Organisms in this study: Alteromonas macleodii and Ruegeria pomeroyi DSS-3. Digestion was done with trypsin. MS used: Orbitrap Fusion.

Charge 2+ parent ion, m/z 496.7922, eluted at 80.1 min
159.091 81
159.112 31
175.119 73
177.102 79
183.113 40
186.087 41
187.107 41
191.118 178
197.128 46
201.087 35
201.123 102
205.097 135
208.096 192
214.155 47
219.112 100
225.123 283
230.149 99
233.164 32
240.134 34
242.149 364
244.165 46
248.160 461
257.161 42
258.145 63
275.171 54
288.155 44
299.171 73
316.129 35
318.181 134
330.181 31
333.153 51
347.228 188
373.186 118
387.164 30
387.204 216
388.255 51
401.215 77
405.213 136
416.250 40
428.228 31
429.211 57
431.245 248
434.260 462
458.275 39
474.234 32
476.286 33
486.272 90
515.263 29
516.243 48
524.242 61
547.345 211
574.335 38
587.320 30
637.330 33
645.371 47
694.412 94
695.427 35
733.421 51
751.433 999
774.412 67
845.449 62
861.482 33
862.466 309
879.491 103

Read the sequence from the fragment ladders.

Precursor neutral mass is 991.570 Da (m/z 496.7922, charge state 2+).

y series read C-terminus first; origin at water plus a proton (19.018):
y2 248.160: +229.142 = a gap, perhaps K + T
y3 347.228: +99.068 = V
y4 434.260: +87.032 = S
y5 547.345: +113.085 = L/I
y6 694.412: +147.067 = F
y7 751.433: +57.021 = G
y8 879.491: +128.058 = Q
Last y ion to whole peptide (MH+): 113.09 = L/I

With a proton (1.007) as the starting point, the b ladder from the N-terminus reads:
b2 242.149: +241.142 = a gap, perhaps L/I + Q
b3 299.171: +57.022 = G

What the steps support is LQGFLSV(229.142 Da); they leave the rest open. L stands for leucine or isoleucine, which have the same mass.

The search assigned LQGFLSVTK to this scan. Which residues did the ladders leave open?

229.142: TK, 229.143 by calculation
Its calculated mass is 991.570 Da, and the precursor gives 991.570.

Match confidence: high
Assigned peaks:
mz,ion
159.112,int SV-28
177.102,int GF-28
183.113,int LS-18
186.087,int QG
187.107,int SV
201.123,int LS
205.097,int GF
214.155,a2
225.123,b2-17
230.149,y2-18
242.149,b2
248.160,y2
288.155,int SVT
299.171,b3
318.181,int GFL
333.153,int QGF
347.228,y3
405.213,int GFLS
416.250,y4-18
428.228,b4-18
429.211,b4-17
431.245,y8-18^2+
434.260,y4
547.345,y5
694.412,y6
733.421,y7-18
751.433,y7
861.482,y8-18
862.466,y8-17
879.491,y8